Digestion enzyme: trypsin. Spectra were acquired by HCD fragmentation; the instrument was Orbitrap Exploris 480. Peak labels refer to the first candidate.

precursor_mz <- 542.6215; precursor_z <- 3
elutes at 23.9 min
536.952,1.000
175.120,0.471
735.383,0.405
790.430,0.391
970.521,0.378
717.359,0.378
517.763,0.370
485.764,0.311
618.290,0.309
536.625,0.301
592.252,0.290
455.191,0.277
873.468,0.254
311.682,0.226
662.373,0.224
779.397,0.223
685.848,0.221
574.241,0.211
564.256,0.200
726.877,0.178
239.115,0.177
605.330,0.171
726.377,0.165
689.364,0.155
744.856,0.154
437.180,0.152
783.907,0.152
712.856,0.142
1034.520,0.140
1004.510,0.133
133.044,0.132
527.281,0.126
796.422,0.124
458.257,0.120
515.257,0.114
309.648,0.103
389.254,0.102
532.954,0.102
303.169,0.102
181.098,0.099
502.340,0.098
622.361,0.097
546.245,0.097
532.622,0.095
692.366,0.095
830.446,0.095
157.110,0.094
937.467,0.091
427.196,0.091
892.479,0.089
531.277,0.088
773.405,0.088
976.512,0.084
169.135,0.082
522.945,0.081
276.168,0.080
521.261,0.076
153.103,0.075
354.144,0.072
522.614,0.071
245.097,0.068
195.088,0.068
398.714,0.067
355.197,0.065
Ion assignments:
- 175.120: y1 +R
- 622.361: y5
- 311.682: y5²⁺
- 355.197: y6²⁺ +S
- 796.422: y7 +S
- 398.714: y7²⁺
- 685.848: y12²⁺
- 735.383: y13²⁺ +V
- 458.257: b4
- 618.290: b5 +C[Carbamidomethyl]
- 309.648: b5²⁺
- 717.359: b6 +V
- 830.446: b7 +L
- 1004.510: b9 +SS
- 726.377: b13²⁺
- 157.110: y1-H2O
- 605.330: y5-NH3
- 303.169: y5-NH3²⁺
- 692.366: y6-NH3
- 779.397: y7-NH3
- 892.479: y8-NH3
- 689.364: a6
- 976.512: a9
- 536.625: p-H2O³⁺
- 536.952: p-NH3³⁺
- 195.088: internal HG
- 133.044: immonium C(cam)
- 726.877: b13²⁺ M+1
Possible sequences:
1) RVAMC[Carbamidomethyl]VLSSPHGRR, almost certain
Calculated mass: 1624.8402 Da | Bond coverage: 9 of 13 | Neutral mass: 1624.843 Da | Order not shown by the fragments: A3-M4, P10-R13